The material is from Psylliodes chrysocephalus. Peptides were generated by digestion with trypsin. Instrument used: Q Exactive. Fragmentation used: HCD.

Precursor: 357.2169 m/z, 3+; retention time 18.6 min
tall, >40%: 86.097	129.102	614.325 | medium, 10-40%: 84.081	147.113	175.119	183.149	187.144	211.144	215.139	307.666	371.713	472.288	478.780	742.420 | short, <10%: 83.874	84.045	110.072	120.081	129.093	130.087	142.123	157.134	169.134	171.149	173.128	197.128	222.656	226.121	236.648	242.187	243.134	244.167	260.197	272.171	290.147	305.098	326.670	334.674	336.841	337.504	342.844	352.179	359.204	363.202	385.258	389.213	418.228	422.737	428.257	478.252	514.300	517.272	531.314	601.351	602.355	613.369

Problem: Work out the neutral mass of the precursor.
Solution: With 1.00728 as the proton mass, (m/z − 1.00728) × 3 = 1068.629 Da.

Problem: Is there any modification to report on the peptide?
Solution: The answer is no.

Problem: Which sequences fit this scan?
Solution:
1) ITIKPQVDR	0.99

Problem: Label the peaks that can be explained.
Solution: Q-NH3 immonium = 84.045, K-NH3 immonium = 84.081, L/I immonium = 86.097, y1+ = 175.119, a2+ = 187.144, b2-H2O+ = 197.128, b2+ = 215.139, int IK = 242.187, y2+ = 290.147, y5++ = 307.666, y6-NH3++ = 363.202, y6++ = 371.713, y3+ = 389.213, y7++ = 428.257, y8++ = 478.780, y4+ = 517.272, y5+ = 614.325, y6+ = 742.420

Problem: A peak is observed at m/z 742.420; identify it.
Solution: At m/z 742.420: y6+, corresponding to the last 6 residues (KPQVDR), charge 1+.

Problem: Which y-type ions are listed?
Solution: y1, y2, y3, y4, y5, y6, y7 and y8.

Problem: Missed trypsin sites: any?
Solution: None present.

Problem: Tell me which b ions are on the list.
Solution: b2.